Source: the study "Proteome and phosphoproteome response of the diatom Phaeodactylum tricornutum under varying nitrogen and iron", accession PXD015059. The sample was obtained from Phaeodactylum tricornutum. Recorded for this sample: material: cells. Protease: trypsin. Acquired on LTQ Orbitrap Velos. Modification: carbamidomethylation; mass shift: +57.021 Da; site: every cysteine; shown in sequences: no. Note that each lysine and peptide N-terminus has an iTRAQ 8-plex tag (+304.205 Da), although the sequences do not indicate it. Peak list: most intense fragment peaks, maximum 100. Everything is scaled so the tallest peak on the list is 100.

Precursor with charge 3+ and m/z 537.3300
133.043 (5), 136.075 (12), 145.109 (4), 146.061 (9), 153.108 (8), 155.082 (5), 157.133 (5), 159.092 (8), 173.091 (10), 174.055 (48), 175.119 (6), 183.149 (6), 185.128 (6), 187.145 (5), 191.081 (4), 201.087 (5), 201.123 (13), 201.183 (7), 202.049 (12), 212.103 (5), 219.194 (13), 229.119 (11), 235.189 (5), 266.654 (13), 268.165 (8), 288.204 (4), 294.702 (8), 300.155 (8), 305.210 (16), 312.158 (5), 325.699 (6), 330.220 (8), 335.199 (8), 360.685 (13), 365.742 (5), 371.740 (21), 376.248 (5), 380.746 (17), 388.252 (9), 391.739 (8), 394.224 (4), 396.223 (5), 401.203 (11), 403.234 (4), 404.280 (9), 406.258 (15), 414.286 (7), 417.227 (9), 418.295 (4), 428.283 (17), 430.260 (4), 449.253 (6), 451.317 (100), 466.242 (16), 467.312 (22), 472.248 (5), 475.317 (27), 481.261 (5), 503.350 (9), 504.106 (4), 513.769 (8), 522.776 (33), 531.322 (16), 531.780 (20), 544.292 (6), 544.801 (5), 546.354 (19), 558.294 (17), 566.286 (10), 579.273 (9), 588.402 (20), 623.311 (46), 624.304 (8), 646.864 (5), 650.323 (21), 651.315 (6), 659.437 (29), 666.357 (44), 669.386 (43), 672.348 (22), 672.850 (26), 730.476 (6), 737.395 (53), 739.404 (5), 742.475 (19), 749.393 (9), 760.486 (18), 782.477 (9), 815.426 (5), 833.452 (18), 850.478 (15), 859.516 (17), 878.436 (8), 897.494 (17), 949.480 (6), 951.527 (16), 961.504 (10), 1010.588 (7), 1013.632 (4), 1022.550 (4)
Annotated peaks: y1 +R = 175.119, y3 +YQ = 466.242, y5 +SI = 666.357, y6 +A = 737.395, y7 +L = 850.478, y8 +T = 951.527, b1 +A = 376.248, b2 +V = 475.317, b3 +I = 588.402, b4 +A = 659.437, b5 +T = 760.486, y6-NH3(2+) = 360.685, y7-NH3 = 833.452, y7-NH3(2+) = 417.227, b5-H2O = 742.475, b8-H2O = 1013.632, prec-H2O(3+) = 531.322, immonium Y = 136.075, tag ion = 305.210
Proposed sequence: AVIATLASIYQR
Match probability: 90%
Modifications: only the fixed ones | Precursor mass error: +10.9 ppm | Intensity explained: 27% | Bonds covered: 9 of 11 | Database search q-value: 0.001 | Source protein: Signal recognition particle subunit SRP72 (PHATRDRAFT_48508, B7G7I1) | Species: Phaeodactylum tricornutum | Observed mass: 1608.968 Da | Order not shown by the fragments: S8-I9, Y10-Q11